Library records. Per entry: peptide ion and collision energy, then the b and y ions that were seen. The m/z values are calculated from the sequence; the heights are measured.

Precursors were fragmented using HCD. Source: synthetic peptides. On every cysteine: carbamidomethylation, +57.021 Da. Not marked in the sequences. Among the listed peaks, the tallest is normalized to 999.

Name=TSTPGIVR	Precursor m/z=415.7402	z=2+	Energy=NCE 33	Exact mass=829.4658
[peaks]
175.1190,320 <y1>
189.0870,100 <b2>
271.1765,410 <y5^2>
274.1874,60 <y2>
321.7003,20 <y6^2>
387.2714,80 <y3>
444.2929,340 <y4>
541.3456,999 <y5>
642.3933,180 <y6>
729.4254,70 <y7>
//

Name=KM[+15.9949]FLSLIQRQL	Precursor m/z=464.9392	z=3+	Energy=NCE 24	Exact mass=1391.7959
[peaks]
132.1019,80 <y1>
272.6637,40 <y4^2>
276.1376,10 <b2>
312.1647,30 <b5^2>
329.2057,170 <y5^2>
368.7068,10 <b6^2>
385.7478,10 <y6^2>
416.2616,150 <y3>
423.2061,20 <b3>
425.2488,20 <b7^2>
536.2901,60 <b4>
544.3202,999 <y4>
559.3400,20 <y9^2>
567.3286,40 <b9^2>
623.3221,270 <b5>
631.3579,130 <b10^2>
657.4042,370 <y5>
736.4062,649 <b6>
770.4883,30 <y6>
849.4903,40 <b7>
857.5203,10 <y7>
//

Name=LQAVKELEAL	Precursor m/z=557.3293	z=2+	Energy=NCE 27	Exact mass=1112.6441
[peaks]
132.1019,589 <y1>
203.1390,400 <y2>
242.1499,769 <b2>
313.1870,190 <b3>
412.2554,90 <b4>
456.2635,140 <b8^2>
491.7820,440 <b9^2>
500.7873,170 <y9^2>
702.4033,140 <y6>
782.4771,160 <b7>
801.4716,460 <y7>
872.5088,999 <y8>
911.5197,290 <b8>
982.5568,330 <b9>
1000.5673,90 <y9>
//